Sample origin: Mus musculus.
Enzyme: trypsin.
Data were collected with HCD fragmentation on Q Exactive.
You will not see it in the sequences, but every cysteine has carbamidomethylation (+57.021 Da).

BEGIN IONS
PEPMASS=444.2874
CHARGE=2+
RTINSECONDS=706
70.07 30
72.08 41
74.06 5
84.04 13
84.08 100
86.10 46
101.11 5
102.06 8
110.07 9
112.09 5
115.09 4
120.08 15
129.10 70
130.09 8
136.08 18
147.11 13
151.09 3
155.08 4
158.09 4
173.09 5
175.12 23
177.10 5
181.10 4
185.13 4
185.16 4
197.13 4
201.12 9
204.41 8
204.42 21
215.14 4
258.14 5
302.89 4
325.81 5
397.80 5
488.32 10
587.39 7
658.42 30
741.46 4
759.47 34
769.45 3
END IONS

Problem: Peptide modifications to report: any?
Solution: None.

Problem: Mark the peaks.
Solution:
* 72.08 = immonium V
* 74.06 = immonium T
* 84.08 = immonium K-NH3
* 86.10 = immonium L/I
* 101.11 = a1+
* 112.09 = immonium R-NH3
* 158.09 = y1-NH3+
* 175.12 = y1+
* 258.14 = AVS internal
* 488.32 = y4+
* 587.39 = y5+
* 658.42 = y6+
* 741.46 = y7-H2O+
* 759.47 = y7+

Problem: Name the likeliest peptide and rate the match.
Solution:
1. KTAVSLLR | 0.99

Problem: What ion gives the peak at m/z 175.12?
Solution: m/z 175.12, ion y1+, the last residue (R), charge 1+.